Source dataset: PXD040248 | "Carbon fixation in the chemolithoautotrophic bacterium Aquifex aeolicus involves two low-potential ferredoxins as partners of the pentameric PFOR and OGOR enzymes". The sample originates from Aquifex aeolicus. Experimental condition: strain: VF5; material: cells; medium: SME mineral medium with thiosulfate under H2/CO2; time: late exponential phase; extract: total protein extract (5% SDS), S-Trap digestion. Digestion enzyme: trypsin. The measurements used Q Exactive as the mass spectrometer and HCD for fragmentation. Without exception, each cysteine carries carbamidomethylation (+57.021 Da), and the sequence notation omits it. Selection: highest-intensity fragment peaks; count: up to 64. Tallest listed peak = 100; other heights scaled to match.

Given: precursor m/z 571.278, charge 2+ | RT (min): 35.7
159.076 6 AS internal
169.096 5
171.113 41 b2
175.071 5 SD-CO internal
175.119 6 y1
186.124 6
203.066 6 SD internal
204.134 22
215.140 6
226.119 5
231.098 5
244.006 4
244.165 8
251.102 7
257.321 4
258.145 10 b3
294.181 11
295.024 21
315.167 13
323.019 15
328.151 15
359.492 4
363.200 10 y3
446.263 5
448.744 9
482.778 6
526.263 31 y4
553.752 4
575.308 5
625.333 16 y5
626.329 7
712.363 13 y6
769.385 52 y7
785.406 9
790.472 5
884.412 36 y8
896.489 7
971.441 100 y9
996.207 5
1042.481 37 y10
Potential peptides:
1. VASDGSVYTSR (prob. 99%)
Chemical formula: C47H76N14O19
Theoretical neutral mass: 1140.5411 Da
Matched intensity: 63%
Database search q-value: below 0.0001
Organism: Aquifex aeolicus
Residues the ladder does not order: T9-S10